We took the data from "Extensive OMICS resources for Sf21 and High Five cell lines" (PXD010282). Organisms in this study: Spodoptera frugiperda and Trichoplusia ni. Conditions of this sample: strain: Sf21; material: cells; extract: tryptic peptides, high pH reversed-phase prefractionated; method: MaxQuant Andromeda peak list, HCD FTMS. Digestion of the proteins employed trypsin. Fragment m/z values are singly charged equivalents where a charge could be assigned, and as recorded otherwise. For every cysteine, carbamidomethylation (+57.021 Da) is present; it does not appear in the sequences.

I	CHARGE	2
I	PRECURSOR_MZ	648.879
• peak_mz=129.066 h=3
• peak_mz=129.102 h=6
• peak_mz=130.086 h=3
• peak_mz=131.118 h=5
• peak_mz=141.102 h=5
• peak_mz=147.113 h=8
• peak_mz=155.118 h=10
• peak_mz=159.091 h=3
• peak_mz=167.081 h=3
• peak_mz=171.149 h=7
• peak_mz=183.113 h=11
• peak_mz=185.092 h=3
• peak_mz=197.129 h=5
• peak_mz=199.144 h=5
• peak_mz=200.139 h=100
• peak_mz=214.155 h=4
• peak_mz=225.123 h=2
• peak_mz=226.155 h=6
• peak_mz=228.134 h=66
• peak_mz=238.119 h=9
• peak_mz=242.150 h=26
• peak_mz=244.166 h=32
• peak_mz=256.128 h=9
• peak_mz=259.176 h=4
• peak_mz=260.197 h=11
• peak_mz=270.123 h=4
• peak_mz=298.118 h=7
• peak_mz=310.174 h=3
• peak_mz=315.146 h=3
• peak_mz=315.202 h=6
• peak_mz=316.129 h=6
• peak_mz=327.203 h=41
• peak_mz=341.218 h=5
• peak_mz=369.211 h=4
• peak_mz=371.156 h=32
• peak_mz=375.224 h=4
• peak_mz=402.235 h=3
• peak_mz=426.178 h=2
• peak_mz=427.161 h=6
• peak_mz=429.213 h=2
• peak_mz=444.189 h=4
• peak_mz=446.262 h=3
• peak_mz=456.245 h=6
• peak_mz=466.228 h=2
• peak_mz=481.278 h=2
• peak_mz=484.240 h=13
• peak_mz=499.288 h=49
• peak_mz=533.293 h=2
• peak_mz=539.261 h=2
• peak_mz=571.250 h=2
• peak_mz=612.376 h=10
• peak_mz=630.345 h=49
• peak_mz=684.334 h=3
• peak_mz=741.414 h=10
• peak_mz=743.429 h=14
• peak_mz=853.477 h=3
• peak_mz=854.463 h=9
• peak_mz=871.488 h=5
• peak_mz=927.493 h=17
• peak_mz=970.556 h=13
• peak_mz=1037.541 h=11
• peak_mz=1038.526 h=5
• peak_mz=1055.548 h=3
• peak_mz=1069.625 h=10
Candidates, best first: {"NIVVQLPSADIK": 0.99}
Formula: C58H101N15O18; Intensity explained: 65%; Bonds covered: 10 of 11; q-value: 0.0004; Protein match: Eukaryotic translation initiation factor 3 subunit J (LOC118266181, A0A9R0EV97); Position in protein: 169-180; Neutral mass: 1295.743 Da
Fragment ions:
a2	200.139
b2	228.134
y6	630.345
b3	327.203
int(PSAD)	371.156
int(QL)	242.150
y7	743.429
y9	970.556
int(PSADI)	484.240
y2	260.197
y10	1069.625
int(PSA)	256.128
y8-NH3	854.463
int(PSA-H2O)	238.119
y1	147.113
int(VV-CO)	171.149
y1-H2O	129.102
int(VV)	199.144
y8	871.488
int(VQL)	341.218
y3	375.224
int(QL-CO)	214.155
int(LPSA)	369.211
y4	446.262
int(PS)	185.092
y8-H2O	853.477
b3-NH3	310.174
y1-NH3	130.086
int(PS-H2O)	167.081
y5	533.293